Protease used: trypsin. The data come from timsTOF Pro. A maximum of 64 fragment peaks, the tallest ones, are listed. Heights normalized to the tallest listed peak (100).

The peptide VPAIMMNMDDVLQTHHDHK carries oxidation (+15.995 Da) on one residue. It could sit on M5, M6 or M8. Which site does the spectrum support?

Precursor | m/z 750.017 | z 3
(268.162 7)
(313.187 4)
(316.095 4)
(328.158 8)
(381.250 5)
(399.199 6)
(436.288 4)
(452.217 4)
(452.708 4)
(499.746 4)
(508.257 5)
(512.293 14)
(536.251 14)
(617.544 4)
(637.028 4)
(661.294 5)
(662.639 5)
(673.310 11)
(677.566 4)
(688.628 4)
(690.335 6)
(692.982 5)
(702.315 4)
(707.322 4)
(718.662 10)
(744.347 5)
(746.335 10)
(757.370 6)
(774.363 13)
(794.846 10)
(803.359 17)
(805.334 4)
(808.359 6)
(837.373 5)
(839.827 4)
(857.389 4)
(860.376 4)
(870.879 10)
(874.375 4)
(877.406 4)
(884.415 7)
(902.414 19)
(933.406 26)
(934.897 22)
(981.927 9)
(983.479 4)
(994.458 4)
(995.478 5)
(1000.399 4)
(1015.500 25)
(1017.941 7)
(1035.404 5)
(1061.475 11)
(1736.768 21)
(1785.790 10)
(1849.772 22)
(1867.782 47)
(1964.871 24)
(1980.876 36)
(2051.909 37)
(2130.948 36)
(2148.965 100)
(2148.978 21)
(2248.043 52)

It is M8, and not M6, that fits y_12++ at 746.335, b_7 at 757.370 and y_13++ at 803.359. The fragment evidence, b_5 at 512.293, y_13++ at 803.359 and y_14 at 1736.768, agrees with M8 but not with M5. Result: site M8, VPAIMMNM(+15.99)DDVLQTHHDHK.

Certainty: 99%
Peak annotations: 2148.965 = y_18, 2248.043 = precursor, 1867.782 = y_15, 2051.909 = y_17, 1980.876 = y_16, 2130.948 = y_18-H2O, 1015.500 = y_8, 1964.871 = b_17, 1849.772 = y_15-H2O, 1736.768 = y_14, 902.414 = y_7, 803.359 = y_13++, 536.251 = y_4, 512.293 = b_5, 774.363 = y_6, 673.310 = y_5, 794.846 = y_13-NH3++, 746.335 = y_12++, 981.927 = y_16-H2O++, 328.158 = y_5-H2O++, 884.415 = y_7-H2O, 268.162 = b_3, 1017.941 = y_17-NH3++, 757.370 = b_7, 399.199 = y_3, 381.250 = b_4, 744.347 = precursor-NH3+++, 508.257 = y_8++, 499.746 = y_8-NH3++, 860.376 = y_14-NH3++